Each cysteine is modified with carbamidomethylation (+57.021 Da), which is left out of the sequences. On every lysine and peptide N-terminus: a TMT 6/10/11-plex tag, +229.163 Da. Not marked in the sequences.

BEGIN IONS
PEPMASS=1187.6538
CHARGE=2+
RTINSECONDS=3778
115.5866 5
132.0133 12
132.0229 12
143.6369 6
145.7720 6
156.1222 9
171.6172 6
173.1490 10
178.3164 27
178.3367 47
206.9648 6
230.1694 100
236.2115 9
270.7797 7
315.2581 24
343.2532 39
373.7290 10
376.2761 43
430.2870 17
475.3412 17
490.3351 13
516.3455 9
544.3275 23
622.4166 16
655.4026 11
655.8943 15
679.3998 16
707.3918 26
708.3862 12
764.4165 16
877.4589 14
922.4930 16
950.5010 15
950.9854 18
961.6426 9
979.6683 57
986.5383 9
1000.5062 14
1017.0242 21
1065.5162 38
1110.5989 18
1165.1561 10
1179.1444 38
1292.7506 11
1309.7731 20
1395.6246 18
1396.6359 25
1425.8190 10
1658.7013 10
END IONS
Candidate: ISNYGWDQSDKFVK (0.99)
Calculated monoisotopic mass: 2373.2937 Da; Mass error: -0.3 ppm; Backbone bonds with an ion: 11 of 13; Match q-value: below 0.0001; Source protein: Calcyclin-binding protein (CACYBP, Q9HB71); Precursor neutral mass: 2373.293 Da; Order not shown by the fragments: Q8-D10
Identified fragments:
376.2761: y1
475.3412: y2
622.4166: y3
979.6683: y4
1309.7731: y7
655.4026: y7 2+
343.2532: b1
430.2870: b2
544.3275: b3
707.3918: b4
764.4165: b5
950.5010: b6
1065.5162: b7
1395.6246: b10
1292.7506: y7-NH3
315.2581: a1
679.3998: a4
922.4930: a6
1179.1444: precursor-NH3 2+
230.1694: whole tag
1396.6359: b10 isotope

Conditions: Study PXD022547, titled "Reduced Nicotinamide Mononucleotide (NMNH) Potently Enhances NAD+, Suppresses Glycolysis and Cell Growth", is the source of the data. The biological material was derived from Homo sapiens. The sample: material: cultured cells. Proteolytic enzyme: trypsin. MS2 spectra: HCD, acquired on Orbitrap Fusion Lumos.